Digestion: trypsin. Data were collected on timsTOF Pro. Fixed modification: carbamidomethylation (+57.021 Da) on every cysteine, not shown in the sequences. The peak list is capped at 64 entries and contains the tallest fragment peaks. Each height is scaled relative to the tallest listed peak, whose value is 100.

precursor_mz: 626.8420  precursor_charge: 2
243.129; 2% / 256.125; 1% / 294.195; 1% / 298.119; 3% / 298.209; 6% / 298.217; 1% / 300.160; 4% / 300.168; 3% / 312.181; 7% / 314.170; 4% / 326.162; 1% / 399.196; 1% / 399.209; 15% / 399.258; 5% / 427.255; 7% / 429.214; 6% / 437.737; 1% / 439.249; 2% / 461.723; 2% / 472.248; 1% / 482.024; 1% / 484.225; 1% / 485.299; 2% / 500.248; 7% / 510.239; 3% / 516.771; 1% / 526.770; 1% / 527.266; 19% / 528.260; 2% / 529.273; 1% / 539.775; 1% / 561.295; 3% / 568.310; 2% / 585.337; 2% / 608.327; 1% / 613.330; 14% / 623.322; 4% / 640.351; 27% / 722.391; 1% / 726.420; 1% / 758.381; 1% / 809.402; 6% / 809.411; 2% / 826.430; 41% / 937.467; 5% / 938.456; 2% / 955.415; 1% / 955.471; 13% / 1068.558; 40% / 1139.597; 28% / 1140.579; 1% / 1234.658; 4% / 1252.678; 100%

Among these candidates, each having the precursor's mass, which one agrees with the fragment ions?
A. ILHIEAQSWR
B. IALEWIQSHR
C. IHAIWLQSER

B.

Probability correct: 0.99
Peak identities:
  298.209 b(3)
  300.168 internal WI
  312.181 y(2)
  314.170 internal ALE
  399.209 y(3)
  399.258 a(4)
  427.255 b(4)
  429.214 internal LEW
  500.248 internal ALEW
  510.239 y(4)-NH3
  527.266 y(4)
  561.295 y(9)-H2O 2+
  585.337 a(5)
  613.330 b(5)
  623.322 y(5)-NH3
  640.351 y(5)
  726.420 b(6)
  809.402 y(6)-NH3
  826.430 y(6)
  937.467 y(7)-H2O
  938.456 y(7)-NH3
  955.471 y(7)
  1068.558 y(8)
  1139.597 y(9)
  1252.678 p